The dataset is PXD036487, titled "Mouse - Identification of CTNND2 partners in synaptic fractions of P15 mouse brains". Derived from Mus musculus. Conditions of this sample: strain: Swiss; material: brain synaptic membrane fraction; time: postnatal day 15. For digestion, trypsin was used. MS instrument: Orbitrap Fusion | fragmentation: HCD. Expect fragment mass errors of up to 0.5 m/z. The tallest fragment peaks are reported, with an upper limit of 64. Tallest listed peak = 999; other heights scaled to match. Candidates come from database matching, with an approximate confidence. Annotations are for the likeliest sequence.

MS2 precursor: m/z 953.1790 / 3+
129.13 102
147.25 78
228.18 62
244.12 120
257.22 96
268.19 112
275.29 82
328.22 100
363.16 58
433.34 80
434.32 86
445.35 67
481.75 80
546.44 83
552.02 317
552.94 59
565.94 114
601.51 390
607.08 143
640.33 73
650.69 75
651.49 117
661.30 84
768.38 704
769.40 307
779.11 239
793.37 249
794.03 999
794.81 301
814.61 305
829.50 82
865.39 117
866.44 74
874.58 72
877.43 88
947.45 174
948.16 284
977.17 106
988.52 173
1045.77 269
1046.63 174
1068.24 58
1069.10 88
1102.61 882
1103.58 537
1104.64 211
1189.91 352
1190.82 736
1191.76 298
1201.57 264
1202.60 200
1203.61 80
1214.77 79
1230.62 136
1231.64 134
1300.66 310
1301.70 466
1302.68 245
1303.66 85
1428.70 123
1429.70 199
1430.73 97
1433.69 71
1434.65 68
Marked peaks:
1102.61  y10
768.38  b6
1103.58  y10 isotope
1301.70  y12
601.51  b11++
552.02  y10++
1300.66  b12
769.40  b6 isotope
814.61  b15++
1045.77  y20++
1201.57  b11
1302.68  y12 isotope
779.11  b14++
1202.60  b11 isotope
1429.70  y13
947.45  parent-H2O+++
1230.62  y11
1428.70  b13
865.39  b7
651.49  y12++
565.94  b10++
268.19  b2
1430.73  y13 isotope
257.22  y2-H2O
546.44  y5
275.29  y2
481.75  b8++
433.34  b7++
147.25  y1
650.69  b12++
866.44  b7 isotope
640.33  b5
874.58  y8
445.35  y4
First choice: (-17.03)-QRPFQQPPPAAVQQAQPMSQITGLKK (99%)
Modified residues: cyclisation to pyroglutamate on the N-terminus | Theoretical neutral mass: 2856.5069 Da | Precursor error: +2.9 ppm | Bonds covered: 17 of 25 | Species: Mus musculus | Observed mass: 2856.515 Da | Stretches of unproven order: Q1-R2, P3-Q5, P9-A10, P17-M18, S19-I21, G23-L24